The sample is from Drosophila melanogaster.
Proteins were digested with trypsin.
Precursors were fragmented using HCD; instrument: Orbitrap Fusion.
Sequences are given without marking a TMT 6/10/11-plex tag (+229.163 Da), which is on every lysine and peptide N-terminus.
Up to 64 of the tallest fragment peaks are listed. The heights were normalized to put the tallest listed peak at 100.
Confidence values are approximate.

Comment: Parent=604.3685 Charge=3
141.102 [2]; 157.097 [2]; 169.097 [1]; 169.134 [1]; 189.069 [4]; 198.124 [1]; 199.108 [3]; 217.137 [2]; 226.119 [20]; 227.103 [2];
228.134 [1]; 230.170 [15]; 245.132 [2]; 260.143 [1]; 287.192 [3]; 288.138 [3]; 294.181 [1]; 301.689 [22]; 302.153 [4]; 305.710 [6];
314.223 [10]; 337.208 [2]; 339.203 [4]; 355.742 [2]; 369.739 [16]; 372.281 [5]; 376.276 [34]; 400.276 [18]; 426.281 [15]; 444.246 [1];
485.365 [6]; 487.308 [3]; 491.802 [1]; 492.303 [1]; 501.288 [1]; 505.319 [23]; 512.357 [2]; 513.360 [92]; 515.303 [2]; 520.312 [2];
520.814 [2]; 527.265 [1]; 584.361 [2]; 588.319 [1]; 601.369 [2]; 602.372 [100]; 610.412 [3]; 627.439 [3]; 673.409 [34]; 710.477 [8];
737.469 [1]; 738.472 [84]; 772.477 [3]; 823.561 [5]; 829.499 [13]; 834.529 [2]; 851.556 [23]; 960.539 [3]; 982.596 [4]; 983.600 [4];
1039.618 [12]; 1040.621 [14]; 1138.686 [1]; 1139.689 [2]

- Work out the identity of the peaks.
  y1 +K 376.276, y2 +E 505.319, y3 +P 602.372, y3++ 301.689, y4 +A 673.409, y4++ 337.208, y5 +V 772.477, y6 +G 829.499, y7 +M 960.539, b1 +G 287.192, b2 +L 400.276, b3 +L 513.360, b4 +P 610.412, b5 +Q 738.472, b6 +L 851.556, b7 +M 982.596, b8 +G 1039.618, b9 +V 1138.686, y2-H2O 487.308, y3-H2O 584.361, b6-NH3 834.529, a2 372.281, a3 485.365, a5 710.477, a6 823.561, AP-CO internal 141.102, GV internal 157.097, AP internal 169.097, MG internal 189.069, PQ-CO internal 198.124, PE-CO internal 199.108, LM-CO internal 217.137, PQ internal 226.119, PE internal 227.103, GVA internal 228.134, LM internal 245.132, MGV internal 288.138, LMG internal 302.153, LPQ internal 339.203, PQLMG internal 527.265, cleaved tag 230.170, b7 iso1 983.600, b8 iso1 1040.621

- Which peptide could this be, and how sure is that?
  GLLPQLMGVAPEK - very strong

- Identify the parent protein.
  Electrogenic aspartate/glutamate antiporter Aralar, mitochondrial (Aralar, Q9VA73), residues 406 to 418 (shared; other genes: 1).